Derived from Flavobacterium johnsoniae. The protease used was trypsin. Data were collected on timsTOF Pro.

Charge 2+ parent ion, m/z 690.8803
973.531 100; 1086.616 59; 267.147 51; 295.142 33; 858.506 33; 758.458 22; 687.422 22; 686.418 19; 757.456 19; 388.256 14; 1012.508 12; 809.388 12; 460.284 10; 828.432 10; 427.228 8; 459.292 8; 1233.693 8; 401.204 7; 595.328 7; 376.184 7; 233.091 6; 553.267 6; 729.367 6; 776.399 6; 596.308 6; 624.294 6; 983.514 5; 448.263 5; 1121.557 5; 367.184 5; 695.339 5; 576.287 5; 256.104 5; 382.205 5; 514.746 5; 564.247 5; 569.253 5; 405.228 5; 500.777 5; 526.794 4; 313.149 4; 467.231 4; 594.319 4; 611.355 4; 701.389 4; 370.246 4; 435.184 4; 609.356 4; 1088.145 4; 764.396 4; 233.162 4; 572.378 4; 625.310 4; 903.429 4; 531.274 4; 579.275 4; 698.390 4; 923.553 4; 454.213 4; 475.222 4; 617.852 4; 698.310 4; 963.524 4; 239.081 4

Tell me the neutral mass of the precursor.
1379.746 Da. Working: subtract the proton mass 1.00728 from the m/z, then multiply by 2.

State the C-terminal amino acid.
Residue: lysine (K).

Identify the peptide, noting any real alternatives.
FFIDTANLAQIK, probability 99%

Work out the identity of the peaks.
- 973.531: y(9)
- 1086.616: y(10)
- 267.147: a(2)
- 295.142: b(2)
- 858.506: y(8)
- 686.418: y(6)
- 757.456: y(7)
- 388.256: y(3)
- 809.388: b(7)
- 427.228: int. NLAQ
- 459.292: y(4)
- 1233.693: y(11)
- 401.204: int. IDTA
- 376.184: int. FID
- 596.308: a(5)
- 624.294: b(5)
- 1121.557: b(10)
- 695.339: b(6)
- 370.246: y(3)-H2O
- 572.378: y(5)

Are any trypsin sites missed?
The peptide contains none.

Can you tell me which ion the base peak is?
m/z: 973.531 | Ion: y(9) | Description: the last 9 residues (DTANLAQIK), charge 1+

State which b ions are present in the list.
b2, b5, b6, b7 and b10.